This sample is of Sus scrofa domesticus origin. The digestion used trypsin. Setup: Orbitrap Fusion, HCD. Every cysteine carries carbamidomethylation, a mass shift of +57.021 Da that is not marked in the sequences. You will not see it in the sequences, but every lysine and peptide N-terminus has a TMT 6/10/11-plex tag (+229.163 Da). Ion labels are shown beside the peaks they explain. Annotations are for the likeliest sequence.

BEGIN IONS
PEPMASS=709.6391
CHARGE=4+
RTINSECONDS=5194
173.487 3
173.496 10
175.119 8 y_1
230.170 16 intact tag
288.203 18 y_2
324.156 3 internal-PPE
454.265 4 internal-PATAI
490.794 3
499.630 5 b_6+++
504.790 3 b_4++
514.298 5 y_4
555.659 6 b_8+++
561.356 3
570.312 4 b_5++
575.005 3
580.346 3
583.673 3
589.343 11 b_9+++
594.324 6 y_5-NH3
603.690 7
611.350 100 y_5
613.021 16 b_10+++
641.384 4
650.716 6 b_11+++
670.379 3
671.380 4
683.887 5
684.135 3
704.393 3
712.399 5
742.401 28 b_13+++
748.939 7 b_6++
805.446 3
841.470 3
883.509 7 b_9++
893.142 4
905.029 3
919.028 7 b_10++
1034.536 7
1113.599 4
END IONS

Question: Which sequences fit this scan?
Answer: {"YKEEMKPATAICDPPELR": 0.99}